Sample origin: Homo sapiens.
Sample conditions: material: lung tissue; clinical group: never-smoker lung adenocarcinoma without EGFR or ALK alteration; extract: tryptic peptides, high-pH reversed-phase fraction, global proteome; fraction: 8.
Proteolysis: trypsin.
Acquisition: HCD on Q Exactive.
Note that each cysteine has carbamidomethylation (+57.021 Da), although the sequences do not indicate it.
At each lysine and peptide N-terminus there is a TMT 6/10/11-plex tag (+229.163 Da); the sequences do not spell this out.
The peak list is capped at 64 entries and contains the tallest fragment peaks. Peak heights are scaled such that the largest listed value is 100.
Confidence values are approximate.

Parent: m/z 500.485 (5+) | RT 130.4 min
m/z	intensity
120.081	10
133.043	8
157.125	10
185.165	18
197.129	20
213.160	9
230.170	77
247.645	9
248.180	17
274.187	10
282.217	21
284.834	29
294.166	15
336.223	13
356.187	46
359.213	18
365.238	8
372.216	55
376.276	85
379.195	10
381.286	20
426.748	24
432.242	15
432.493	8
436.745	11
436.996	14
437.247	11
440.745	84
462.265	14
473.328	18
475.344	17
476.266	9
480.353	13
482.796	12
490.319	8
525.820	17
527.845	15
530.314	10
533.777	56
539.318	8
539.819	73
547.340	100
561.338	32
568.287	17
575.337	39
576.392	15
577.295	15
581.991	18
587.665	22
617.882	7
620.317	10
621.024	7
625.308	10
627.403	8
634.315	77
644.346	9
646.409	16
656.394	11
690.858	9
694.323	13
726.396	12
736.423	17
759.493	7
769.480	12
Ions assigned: 376.276 = y1 +K | 490.319 = y2 +N | 547.340 = y3 +G | 646.409 = y4 +V | 759.493 = y5 +L | 359.213 = b1 +E | 372.216 = b4^2+ +LRD | 440.745 = b5^2+ +H | 294.166 = b5^3+ | 476.266 = b6^2+ +A | 533.777 = b7^2+ +D | 356.187 = b7^3+ | 577.295 = b8^2+ +S | 634.315 = b9^2+ +N | 690.858 = b10^2+ +I | 530.314 = y3-NH3 | 726.396 = b4-NH3 | 568.287 = b8-H2O^2+ | 625.308 = b9-H2O^2+ | 185.165 = IV-CO internal | 213.160 = IV internal | 230.170 = intact tag
Rank 1: ELRDHADSNIVIM[+15.9949]LVGNK (0.90)
Modifications: oxidation on M13
Molecular formula: C102[13C]8H186N28[15N]2O33S
Explained intensity: 53%
Bond coverage: 13 of 17
Measured neutral mass: 2497.389 Da
Order not fixed by the main ion series: L2-D4, V11-M13